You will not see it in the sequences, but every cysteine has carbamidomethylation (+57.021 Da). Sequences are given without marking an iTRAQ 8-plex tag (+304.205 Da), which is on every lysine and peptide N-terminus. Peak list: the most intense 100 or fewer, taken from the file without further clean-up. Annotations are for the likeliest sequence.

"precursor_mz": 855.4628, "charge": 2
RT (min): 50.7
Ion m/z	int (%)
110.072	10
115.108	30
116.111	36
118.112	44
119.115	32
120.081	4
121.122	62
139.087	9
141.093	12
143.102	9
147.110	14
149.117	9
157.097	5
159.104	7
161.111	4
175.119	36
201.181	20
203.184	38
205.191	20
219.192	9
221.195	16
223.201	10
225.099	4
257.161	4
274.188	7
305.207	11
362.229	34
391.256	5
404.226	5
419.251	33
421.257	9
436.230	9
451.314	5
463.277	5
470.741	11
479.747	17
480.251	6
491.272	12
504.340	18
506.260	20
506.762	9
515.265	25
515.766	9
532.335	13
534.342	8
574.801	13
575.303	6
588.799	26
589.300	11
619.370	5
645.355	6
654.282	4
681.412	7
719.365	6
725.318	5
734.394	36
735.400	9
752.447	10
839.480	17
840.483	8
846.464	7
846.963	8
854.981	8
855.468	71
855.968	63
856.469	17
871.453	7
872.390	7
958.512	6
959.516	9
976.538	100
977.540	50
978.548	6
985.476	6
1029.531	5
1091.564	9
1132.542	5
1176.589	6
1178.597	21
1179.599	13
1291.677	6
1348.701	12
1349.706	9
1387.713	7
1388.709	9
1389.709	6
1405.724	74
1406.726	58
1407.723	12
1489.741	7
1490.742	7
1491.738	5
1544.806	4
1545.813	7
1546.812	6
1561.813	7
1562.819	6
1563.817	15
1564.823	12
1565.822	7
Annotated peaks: 175.119 y1; 274.188 y2; 421.257 y3; 534.342 y4; 681.412 y5; 752.447 y6; 839.480 y7; 976.538 y8; 1091.564 y9; 1178.597 y10; 1291.677 y11; 1348.701 y12; 362.229 b1; 419.251 b2; 532.335 b3; 619.370 b4; 734.394 b5; 871.453 b6; 436.230 b6²⁺; 479.747 b7²⁺; 1029.531 b8; 515.265 b8²⁺; 1176.589 b9; 588.799 b9²⁺; 645.355 b10²⁺; 257.161 y2-NH3; 404.226 y3-NH3; 958.512 y8-H2O; 959.516 y8-NH3; 470.741 b7-H2O²⁺; 506.260 b8-H2O²⁺; 391.256 a2; 504.340 a3; 846.464 parent-H2O²⁺; 855.468 parent²⁺; 225.099 internal-HS; 110.072 immonium H; 115.108 tag reporter; 116.111 tag reporter; 118.112 tag reporter; 119.115 tag reporter; 121.122 tag reporter; 480.251 b7²⁺ iso1; 506.762 b8-H2O²⁺ iso1; 515.766 b8²⁺ iso1; 589.300 b9²⁺ iso1; 735.400 b5 iso1; 840.483 y7 iso1; 846.963 parent-H2O²⁺ iso1; 855.968 parent²⁺ iso1; 856.469 parent²⁺ iso2; 977.540 y8 iso1; 978.548 y8 iso2; 1179.599 y10 iso1; 1349.706 y12 iso1
Possible identities:
1. GGISDHSAFLFVR - firm, 99%
Modified residues: only the fixed ones; Mass error: -5.4 ppm; Intensity explained: 67%; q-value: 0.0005; Neutral mass: 1708.911 Da; Residues whose order the peaks leave open: none

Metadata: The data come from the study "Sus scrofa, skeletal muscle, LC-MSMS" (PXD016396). The sample was obtained from Sus scrofa domesticus. Muscle lysed in SDS/urea buffer with PMSF, reduced with TCEP, alkylated with iodoacetamide, trypsin digested, iTRAQ 8-plex labelled, pooled and fractionated; nano-LC-MS/MS on an Orbitrap instrument. Recorded for this sample: run type: fraction series; strain: Duroc x Landrace x Large White crossbred; material: longissimus dorsi skeletal muscle; multiplexed diets: control (1.31% lysine), lysine deficiency (0.83% lysine), lysine rescue, pooled reference; fraction: 10. Enzyme used for proteolysis: trypsin. These are HCD spectra acquired on Orbitrap Fusion.